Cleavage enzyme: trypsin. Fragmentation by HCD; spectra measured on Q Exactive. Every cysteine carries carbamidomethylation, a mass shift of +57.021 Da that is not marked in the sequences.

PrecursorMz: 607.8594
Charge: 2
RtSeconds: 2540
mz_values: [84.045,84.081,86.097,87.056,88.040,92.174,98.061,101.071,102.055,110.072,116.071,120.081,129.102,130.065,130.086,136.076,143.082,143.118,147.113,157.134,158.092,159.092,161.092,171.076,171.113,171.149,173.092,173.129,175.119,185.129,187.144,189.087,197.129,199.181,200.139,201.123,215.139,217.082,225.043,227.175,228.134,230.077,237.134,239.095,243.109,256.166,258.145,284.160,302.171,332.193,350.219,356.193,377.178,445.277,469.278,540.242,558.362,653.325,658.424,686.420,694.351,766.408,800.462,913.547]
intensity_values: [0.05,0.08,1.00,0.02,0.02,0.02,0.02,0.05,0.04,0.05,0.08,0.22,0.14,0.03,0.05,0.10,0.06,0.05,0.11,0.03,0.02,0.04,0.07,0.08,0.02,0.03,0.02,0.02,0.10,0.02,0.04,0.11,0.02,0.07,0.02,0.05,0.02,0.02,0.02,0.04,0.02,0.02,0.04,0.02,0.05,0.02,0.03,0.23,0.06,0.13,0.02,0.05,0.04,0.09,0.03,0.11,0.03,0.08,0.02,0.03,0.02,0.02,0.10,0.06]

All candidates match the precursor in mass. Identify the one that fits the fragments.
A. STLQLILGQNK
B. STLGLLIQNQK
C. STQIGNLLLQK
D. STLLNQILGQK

Chosen: D (STLLNQILGQK). Number of matched b and y ions: 4 for A, 4 for B, 2 for C and 9 for D.

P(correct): 0.99
Annotated peaks: immonium Q-NH3 at 84.045 | immonium K-NH3 at 84.081 | immonium L/I at 86.097 | immonium N at 87.056 | immonium Q at 101.071 | y1-H2O at 129.102 | y1-NH3 at 130.086 | int(LG-CO) at 143.118 | y1 at 147.113 | a2 at 161.092 | b2-H2O at 171.076 | int(LG) at 171.113 | int(TL-CO) at 187.144 | b2 at 189.087 | int(TL-H2O) at 197.129 | int(LL-CO) at 199.181 | int(LN-CO) at 200.139 | int(TL) at 215.139 | int(LL) at 227.175 | int(LN) at 228.134 | int(NQ) at 243.109 | y2-NH3 at 258.145 | b3-H2O at 284.160 | b3 at 302.171 | y3 at 332.193 | int(LNQ) at 356.193 | y4 at 445.277 | int(LLNQ) at 469.278 | y5 at 558.362 | y6 at 686.420 | y7 at 800.462 | y8 at 913.547
Likely co-fragmented peptide: VHLQDTFTDILYSDR (3+, m/z 608.30): y1 at 175.119 | b2 at 237.134 | b3 at 350.219 | y3 at 377.178 | y4 at 540.242 | y5 at 653.325 | b6 at 694.351 | y6 at 766.408